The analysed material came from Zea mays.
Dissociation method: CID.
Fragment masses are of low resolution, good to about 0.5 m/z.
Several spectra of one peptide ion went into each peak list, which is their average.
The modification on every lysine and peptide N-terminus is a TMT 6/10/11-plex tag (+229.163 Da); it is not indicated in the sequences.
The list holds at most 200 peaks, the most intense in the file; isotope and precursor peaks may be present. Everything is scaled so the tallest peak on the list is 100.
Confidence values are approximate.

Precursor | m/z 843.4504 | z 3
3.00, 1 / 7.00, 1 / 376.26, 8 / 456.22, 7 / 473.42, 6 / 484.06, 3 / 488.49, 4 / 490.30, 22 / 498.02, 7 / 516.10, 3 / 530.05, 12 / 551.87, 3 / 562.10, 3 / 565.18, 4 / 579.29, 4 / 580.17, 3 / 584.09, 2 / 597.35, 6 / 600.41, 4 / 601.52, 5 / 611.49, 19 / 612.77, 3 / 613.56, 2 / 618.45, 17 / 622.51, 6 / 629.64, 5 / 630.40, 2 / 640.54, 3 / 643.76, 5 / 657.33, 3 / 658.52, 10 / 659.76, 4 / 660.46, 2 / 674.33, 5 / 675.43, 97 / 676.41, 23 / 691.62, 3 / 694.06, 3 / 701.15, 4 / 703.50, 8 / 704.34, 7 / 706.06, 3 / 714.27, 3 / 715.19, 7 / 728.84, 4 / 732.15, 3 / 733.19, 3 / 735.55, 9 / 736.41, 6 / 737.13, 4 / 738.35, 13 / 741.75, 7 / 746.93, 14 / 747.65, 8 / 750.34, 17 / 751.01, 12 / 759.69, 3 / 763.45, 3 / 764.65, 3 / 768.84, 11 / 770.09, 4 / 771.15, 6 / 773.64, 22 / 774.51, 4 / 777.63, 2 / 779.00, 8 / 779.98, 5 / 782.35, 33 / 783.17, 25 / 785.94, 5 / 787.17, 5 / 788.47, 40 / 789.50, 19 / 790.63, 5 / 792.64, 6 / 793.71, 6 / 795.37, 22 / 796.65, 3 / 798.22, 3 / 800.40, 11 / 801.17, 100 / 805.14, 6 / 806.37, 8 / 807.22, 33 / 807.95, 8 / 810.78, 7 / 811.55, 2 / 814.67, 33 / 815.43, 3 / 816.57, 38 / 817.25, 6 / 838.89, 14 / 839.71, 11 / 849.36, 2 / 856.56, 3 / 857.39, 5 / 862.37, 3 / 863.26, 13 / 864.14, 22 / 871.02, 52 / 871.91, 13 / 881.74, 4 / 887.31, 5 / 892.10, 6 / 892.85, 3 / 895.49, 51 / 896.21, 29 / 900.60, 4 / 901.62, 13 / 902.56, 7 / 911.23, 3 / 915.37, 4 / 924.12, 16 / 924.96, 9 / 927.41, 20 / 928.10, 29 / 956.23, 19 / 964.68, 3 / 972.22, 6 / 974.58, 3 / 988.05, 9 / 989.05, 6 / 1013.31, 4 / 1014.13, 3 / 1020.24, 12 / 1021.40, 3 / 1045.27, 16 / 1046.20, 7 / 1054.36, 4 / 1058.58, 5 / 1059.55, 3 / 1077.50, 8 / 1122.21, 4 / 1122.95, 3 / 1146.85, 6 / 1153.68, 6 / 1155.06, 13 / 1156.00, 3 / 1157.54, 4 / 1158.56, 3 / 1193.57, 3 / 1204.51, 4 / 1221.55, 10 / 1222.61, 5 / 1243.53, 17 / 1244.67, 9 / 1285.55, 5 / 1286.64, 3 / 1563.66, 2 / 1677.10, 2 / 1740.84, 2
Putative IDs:
  RLGM[+15.9949]GTNM[+15.9949]YPSSALLGQNK: 99%
Elemental formula: C102[13C]8H184N28[15N]2O33S2
Calculated monoisotopic mass: 2527.3293 Da
Order not fixed by the main ion series: R1-M4, G5-Y9, P10-S11
Ions assigned:
y1: 376.26
y2: 490.30
y3: 618.45
y10++: 622.51
y4-H2O: 657.33
y4: 675.43
y4 M+1: 676.41
b4: 703.50
b11++: 735.55
y12-NH3++ or y12-H2O++: 768.84
b12++: 779.00
y5: 788.47
y5 M+1: 789.50
b13++: 814.67
b14++: 871.02
y6: 901.62
y6 M+1: 902.56
b15++: 927.41
b16++: 956.23
b17++: 1020.24
b18++: 1077.50
b9: 1285.55
b9 M+1: 1286.64
b14: 1740.84